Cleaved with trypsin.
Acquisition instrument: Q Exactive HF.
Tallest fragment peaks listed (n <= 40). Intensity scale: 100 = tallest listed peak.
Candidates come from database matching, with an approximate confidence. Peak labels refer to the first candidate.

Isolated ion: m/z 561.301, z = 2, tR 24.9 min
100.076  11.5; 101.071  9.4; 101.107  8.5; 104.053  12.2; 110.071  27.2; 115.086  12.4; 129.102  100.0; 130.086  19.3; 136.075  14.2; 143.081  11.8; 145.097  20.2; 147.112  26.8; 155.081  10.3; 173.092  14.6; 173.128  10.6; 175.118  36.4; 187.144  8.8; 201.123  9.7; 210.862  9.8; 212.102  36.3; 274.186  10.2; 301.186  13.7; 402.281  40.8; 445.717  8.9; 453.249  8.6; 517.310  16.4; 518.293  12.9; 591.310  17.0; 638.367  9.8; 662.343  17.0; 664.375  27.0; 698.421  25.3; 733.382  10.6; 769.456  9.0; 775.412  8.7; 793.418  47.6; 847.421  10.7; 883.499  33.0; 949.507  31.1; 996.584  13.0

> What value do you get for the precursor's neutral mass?
Evaluating 2 × (m/z − 1.00728) gives 1120.587 Da.

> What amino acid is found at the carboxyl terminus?
Lysine, written K.

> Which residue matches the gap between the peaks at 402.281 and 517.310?
The distance between the peaks is 115.029, which fits the residue mass of aspartate (D), 115.027.

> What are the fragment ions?
mz,ion
101.107,Imm-K
129.102,y(1)-H2O
130.086,y(1)-NH3
145.097,a(2)
147.112,y(1)
155.081,b(2)-H2O
173.092,b(2)
212.102,b(3)-H2O
402.281,y(3)
517.310,y(4)
664.375,y(5)
775.412,y(6)-H2O
793.418,y(6)
949.507,y(8)

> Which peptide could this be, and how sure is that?
ATGVEFDVRK (prob. 99%)

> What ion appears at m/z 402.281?
mz=402.281; ion=y(3); description=the last 3 residues (VRK), charge 1+